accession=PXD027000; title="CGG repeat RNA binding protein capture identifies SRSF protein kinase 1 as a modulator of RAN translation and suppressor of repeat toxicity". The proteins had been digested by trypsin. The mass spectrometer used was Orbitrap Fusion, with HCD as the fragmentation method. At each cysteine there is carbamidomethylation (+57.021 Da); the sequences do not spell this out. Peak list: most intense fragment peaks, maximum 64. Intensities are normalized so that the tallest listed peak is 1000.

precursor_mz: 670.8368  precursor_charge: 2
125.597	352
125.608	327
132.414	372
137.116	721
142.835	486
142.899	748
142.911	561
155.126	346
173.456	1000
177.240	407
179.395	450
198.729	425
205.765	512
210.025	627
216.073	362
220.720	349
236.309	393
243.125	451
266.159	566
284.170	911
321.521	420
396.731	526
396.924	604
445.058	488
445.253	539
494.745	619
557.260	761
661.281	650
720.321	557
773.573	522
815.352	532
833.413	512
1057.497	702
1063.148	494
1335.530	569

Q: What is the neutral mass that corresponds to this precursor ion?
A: It comes to 1339.659 Da, via (m/z − 1.00728) × 2.

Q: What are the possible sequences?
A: K[Label:13C(6)15N(2)]ENQIYSADEK[Label:13C(6)15N(2)]
Assignment confidence: confident
Competing matches: -

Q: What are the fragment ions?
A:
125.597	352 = ?
125.608	327 = ?
132.414	372 = ?
137.116	721 = y1-H2O
142.835	486 = ?
142.899	748 = ?
142.911	561 = ?
155.126	346 = y1
173.456	1000 = ?
177.240	407 = ?
179.395	450 = ?
198.729	425 = ?
205.765	512 = ?
210.025	627 = ?
216.073	362 = ?
220.720	349 = ?
236.309	393 = ?
243.125	451 = ?
266.159	566 = b2
284.170	911 = y2
321.521	420 = ?
396.731	526 = ?
396.924	604 = ?
445.058	488 = ?
445.253	539 = ?
494.745	619 = ?
557.260	761 = y5
661.281	650 = ?
720.321	557 = y6
773.573	522 = ?
815.352	532 = ?
833.413	512 = y7
1057.497	702 = b9
1063.148	494 = ?
1335.530	569 = ?

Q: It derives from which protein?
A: NKAP-like protein (NKAPL, Q5M9Q1), residues 356 to 366; the same sequence is also encoded elsewhere (other genes: 1).

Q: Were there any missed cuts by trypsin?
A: No missed sites.

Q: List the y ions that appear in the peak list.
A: y1, y2, y5, y6 and y7.